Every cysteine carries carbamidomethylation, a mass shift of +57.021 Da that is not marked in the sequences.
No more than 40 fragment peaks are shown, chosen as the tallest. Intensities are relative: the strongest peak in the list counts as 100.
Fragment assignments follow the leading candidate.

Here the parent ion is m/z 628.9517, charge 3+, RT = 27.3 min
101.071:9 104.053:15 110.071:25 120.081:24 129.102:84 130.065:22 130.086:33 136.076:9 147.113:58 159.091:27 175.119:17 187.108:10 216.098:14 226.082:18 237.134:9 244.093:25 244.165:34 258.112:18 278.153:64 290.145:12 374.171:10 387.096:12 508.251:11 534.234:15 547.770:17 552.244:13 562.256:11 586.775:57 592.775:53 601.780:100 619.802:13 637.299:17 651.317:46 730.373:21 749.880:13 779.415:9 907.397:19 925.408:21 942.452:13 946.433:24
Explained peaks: H immonium 110.071 | F immonium 120.081 | y1-H2O 129.102 | y1-NH3 130.086 | y1 147.113 | y2 244.165 | b3 387.096 | y11²⁺ 619.802 | y13²⁺ 749.880
Best match: N[-17.0265]ECFLSHKDDSPDLPK
Posterior probability: 40%
Other possibilities: another sequence or form 60%
Precursor neutral mass: 1883.833 Da

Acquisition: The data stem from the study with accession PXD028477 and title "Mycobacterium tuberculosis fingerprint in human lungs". The study covers Homo sapiens and Mycobacterium tuberculosis H37Rv. The sample: material: exhaled breath condensate; extract: total protein, trypsin digest. The protease here was trypsin. Spectra from Q Exactive HF-X.